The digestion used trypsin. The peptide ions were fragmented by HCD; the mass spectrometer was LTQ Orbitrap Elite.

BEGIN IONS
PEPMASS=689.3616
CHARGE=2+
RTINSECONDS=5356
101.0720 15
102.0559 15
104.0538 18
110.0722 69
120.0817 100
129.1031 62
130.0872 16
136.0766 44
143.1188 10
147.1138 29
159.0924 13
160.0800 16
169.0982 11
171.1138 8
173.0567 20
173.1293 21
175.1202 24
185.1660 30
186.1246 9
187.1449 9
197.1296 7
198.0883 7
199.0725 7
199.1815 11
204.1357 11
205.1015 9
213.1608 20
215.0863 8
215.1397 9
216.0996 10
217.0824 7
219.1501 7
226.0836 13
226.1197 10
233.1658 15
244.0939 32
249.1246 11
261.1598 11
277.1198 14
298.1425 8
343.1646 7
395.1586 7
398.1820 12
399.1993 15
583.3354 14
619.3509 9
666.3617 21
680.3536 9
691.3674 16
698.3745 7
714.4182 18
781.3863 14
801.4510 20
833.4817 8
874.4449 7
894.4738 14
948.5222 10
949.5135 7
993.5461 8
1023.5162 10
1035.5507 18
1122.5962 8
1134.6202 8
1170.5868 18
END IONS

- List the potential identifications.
    QDVSFSPEVLTR	good, 90%

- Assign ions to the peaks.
  101.0720 a1, 102.0559 Imm-E, 120.0817 Imm-F, 175.1202 y1, 216.0996 a2, 226.0836 b2-H2O, 244.0939 b2, 343.1646 b3, 680.3536 parent-H2O++, 714.4182 y6, 801.4510 y7, 948.5222 y8, 1035.5507 y9, 1134.6202 y10

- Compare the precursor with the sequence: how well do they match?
  Expected m/z 689.3541; deviation +10.9 ppm.

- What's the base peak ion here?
  What appears at m/z 120.0817 is Imm-F, namely the immonium ion of phenylalanine.

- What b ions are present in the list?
  b2 and b3.

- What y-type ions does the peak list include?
  y1, y6, y7, y8, y9 and y10.